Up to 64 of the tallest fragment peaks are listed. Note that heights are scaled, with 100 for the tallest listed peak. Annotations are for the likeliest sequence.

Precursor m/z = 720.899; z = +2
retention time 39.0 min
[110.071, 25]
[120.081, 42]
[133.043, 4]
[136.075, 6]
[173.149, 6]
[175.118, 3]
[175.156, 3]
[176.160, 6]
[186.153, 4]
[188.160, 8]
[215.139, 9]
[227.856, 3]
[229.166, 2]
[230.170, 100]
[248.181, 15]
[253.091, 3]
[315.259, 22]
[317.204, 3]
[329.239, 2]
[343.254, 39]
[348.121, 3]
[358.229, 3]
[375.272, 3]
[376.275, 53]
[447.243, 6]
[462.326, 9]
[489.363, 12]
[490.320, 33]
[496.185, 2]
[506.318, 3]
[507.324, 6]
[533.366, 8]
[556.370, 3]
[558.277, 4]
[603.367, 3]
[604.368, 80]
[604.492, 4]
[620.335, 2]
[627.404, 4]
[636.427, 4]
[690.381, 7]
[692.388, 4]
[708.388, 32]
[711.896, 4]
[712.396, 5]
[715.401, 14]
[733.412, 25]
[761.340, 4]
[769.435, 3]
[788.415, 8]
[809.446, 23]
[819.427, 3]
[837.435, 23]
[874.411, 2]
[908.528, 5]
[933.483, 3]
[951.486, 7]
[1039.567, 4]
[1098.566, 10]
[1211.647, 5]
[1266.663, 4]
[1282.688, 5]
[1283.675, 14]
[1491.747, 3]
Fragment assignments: 376.28 y1 +K[+229.1629], 507.32 y2 +M, 604.37 y3 +P, 733.41 y4 +E, 951.49 y5 +W[+31.9898], 1098.57 y6 +F, 343.25 b1 +[+229.1629]-L, 490.32 b2 +F, 708.39 b3 +W[+31.9898], 837.44 b4 +E, 715.40 y4-H2O, 933.48 y5-H2O, 690.38 b3-H2O, 819.43 b4-H2O, 315.26 a1, 462.33 a2, 711.90 prec-H2O++, 712.40 prec-NH3++, 348.12 internal W[+31.9898]E, 120.08 F immonium, 230.17 tag ion
Rank 1: [+229.1629]-LFW[+31.9898]EPMK[+229.1629] 90%
PTMs: a TMT 6/10/11-plex tag on the N-terminus, dioxidation on W3 and a TMT 6/10/11-plex tag on K7
Monoisotopic mass: 1439.7889 Da
Measured neutral mass: 1439.783 Da
Order taken from the database: none

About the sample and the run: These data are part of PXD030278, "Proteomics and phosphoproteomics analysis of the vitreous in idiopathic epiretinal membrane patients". The origin of the sample is Homo sapiens. Digestion protease: trypsin. The mass spectrometer used was Orbitrap Exploris 480, with HCD as the fragmentation method.